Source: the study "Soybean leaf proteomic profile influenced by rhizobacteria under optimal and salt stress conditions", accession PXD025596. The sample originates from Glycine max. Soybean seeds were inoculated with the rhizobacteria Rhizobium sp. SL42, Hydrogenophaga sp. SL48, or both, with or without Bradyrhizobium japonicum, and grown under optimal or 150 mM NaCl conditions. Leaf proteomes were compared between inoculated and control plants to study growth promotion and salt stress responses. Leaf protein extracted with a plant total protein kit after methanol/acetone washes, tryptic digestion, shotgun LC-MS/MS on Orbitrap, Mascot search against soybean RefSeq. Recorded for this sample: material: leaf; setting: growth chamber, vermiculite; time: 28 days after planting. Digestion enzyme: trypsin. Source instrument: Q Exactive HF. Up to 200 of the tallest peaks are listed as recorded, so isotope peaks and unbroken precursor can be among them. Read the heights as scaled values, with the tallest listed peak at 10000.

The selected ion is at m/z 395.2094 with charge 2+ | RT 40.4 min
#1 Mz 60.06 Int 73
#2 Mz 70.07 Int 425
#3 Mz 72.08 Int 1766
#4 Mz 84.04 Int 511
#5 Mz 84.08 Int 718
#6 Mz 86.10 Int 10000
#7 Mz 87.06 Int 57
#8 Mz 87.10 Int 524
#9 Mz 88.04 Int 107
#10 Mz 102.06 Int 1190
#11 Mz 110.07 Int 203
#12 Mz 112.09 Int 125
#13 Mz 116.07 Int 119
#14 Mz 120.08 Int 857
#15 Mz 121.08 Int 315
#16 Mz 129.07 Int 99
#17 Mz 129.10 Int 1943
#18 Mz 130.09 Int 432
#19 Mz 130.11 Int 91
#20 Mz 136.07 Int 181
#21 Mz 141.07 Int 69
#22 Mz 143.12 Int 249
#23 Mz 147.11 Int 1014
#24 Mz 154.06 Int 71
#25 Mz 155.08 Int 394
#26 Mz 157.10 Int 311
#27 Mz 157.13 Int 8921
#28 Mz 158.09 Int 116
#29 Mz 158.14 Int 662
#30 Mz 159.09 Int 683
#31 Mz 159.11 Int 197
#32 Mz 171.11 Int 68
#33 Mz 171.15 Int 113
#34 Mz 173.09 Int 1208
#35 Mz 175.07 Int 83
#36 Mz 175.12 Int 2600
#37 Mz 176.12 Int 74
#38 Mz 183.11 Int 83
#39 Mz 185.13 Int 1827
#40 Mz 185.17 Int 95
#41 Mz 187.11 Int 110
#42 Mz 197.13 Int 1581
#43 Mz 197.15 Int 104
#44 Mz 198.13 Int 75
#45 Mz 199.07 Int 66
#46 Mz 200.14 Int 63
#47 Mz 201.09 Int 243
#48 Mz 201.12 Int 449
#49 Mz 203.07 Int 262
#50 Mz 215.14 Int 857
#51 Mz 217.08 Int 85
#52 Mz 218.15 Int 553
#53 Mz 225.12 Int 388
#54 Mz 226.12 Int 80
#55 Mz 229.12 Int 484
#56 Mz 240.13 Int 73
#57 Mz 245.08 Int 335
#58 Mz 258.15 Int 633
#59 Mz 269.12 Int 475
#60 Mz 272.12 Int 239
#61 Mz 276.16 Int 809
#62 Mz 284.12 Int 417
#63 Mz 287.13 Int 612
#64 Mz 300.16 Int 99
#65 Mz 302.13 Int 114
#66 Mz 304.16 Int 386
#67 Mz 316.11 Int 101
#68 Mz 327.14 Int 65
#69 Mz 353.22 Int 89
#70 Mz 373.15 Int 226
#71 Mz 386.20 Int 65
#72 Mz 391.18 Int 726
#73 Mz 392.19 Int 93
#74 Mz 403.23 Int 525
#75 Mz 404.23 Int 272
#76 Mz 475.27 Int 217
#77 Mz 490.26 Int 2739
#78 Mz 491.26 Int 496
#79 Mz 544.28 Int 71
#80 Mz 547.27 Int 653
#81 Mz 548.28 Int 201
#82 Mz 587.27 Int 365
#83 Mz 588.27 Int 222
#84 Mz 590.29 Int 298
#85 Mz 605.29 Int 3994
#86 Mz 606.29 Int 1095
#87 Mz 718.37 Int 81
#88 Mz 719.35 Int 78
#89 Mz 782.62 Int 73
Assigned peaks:
ion	m/z
y1 +R	175.12
y2 +E	304.16
y3 +V	403.23
y4 +S	490.26
y5 +D	605.29
y6 +L	718.37
b2 +AL	185.13
b3 +D	300.16
y1-NH3	158.09
y2-NH3	287.13
y5-H2O	587.27
a2	157.13
precursor-H2O++	386.20
SV-CO internal	159.11
DS-CO internal	175.07
SV internal	187.11
LD-CO internal	201.12
DS internal	203.07
LD internal	229.12
DSV-H2O internal	284.12
DSV internal	302.13
imm(V)	72.08
imm(E-H2O)	84.04
imm(L/I)	86.10
imm(D)	88.04
imm(E)	102.06
imm(R-NH3)	112.09
imm(L/I) isotope	87.10
a2 isotope	158.14
y1 isotope	176.12
y3 isotope	404.23
y4 isotope	491.26
y5 isotope	606.29
Sequence: ALDSVER
Match confidence: confident, 99%
PTMs: none | Elemental formula: C32H56N10O13 | Theoretical neutral mass: 788.4028 Da | Mass error: +1.8 ppm | Matched intensity: 68% | Backbone bonds with an ion: 6 of 6 | Order not shown by the fragments: none